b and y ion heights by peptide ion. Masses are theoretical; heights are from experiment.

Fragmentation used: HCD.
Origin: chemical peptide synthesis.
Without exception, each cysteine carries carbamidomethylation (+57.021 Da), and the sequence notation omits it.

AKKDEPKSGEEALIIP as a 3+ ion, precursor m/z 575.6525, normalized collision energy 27
116.071 48 y1
200.139 1 b2
229.155 8 y2
572.304 3 b5
635.817 12 b12++
692.359 64 b13++
748.901 100 b14++
797.452 1 b7
805.443 42 b15++
1383.711 1 b13

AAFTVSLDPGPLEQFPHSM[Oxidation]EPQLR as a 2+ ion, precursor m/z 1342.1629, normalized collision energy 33
143.081 5 b2
175.119 38 y1
288.203 9 y2
290.150 23 b3
391.198 51 b4
490.266 16 b5
513.314 93 y4
577.298 10 b6
642.357 17 y5
789.392 12 y6
862.925 12 y14++
876.424 22 y7
891.436 11 y15++
939.962 99 y16++
997.475 5 y17++
1013.483 6 y8
1110.536 100 y9
1257.604 27 y10
1385.663 19 y11
1514.706 9 y12
1878.917 26 y16
1993.944 6 y17

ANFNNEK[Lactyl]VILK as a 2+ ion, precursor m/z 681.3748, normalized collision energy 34
147.113 69 y1
186.087 100 b2
260.197 67 y2
333.156 15 b3
373.281 54 y3
472.349 33 y4
495.238 4 b8++
645.856 9 y10++
672.465 43 y5
690.284 5 b6
801.508 31 y6
915.551 56 y7
989.469 47 b8
1029.594 55 y8
1176.662 32 y9

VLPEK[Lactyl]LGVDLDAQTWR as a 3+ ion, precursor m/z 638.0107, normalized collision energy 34
175.119 39 y1
213.160 23 b2
361.198 19 y2
462.246 36 y3
590.305 39 y4
626.345 24 b11++
639.371 17 b5
661.342 74 y5
752.455 9 b6
776.369 100 y6
809.477 11 b7
850.436 5 y14++
889.453 29 y7
908.545 4 b8
1004.480 50 y8
1023.572 4 b9
1103.548 7 y9
1160.569 31 y10
1273.654 10 y11
1473.770 6 y12

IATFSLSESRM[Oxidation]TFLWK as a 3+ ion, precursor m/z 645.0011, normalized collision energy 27
147.113 8 y1
185.128 34 b2
286.176 10 b3
333.192 12 y2
446.276 2 y3
542.784 4 y8++
607.305 1 y9++
650.821 12 y10++
707.363 12 y11++
750.879 52 y12++
824.414 36 y13++
874.937 100 y14++
910.456 48 y15++
1487.720 1 b13

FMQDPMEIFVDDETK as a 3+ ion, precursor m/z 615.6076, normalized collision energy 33
147.113 17 y1
248.160 35 y2
279.116 8 b2
304.132 4 y5++
377.203 14 y3
407.175 9 b3
492.230 25 y4
522.202 26 b4
607.257 71 y5
619.254 24 b5
706.325 89 y6
750.295 23 b6
853.394 100 y7
879.338 46 b7
966.478 28 y8
992.422 14 b8
1095.520 9 y9

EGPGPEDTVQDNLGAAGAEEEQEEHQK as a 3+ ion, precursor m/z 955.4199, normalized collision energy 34
147.113 15 y1
412.230 52 y3
438.198 13 b5
541.273 20 y4
657.284 13 y11++
670.315 21 y5
682.268 12 b7
692.802 15 y12++
756.832 14 y14++
798.374 31 y6
882.384 18 b9
927.417 34 y7
1056.459 44 y8
1185.502 40 y9
1239.512 28 b12
1256.539 33 y10
1313.560 100 y11
1384.598 68 y12
1455.635 21 y13
1512.656 59 y14

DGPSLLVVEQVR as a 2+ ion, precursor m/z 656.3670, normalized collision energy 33
173.056 31 b2
175.119 61 y1
270.108 55 b3
274.187 11 y2
357.140 35 b4
402.246 28 y3
470.225 10 b5
531.289 36 y4
630.357 76 y5
729.425 100 y6
842.509 92 y7
955.594 14 y8

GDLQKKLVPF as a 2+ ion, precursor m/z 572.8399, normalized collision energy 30
263.139 100 y2
286.140 3 b3
362.207 3 y3
414.198 2 b4
441.774 2 b8++
486.816 7 y8++
490.300 3 b9++
542.293 1 b5
603.386 1 y5
670.388 3 b6
731.481 2 y6
783.472 7 b7
882.541 31 b8

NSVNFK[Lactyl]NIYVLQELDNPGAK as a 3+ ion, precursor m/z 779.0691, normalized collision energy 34
147.113 14 y1
202.082 18 b2
218.150 6 y2
275.171 7 y3
301.151 13 b3
372.224 100 y4
381.693 5 b6++
415.194 6 b4
438.714 4 b7++
486.267 41 y5
495.256 6 b8++
562.262 13 b5
601.294 36 y6
714.378 40 y7
762.378 9 b6
843.421 55 y8
876.421 17 b7
971.479 35 y9
989.505 31 b8
1084.563 39 y10
1152.568 6 b9
1183.632 12 y11
1346.695 7 y12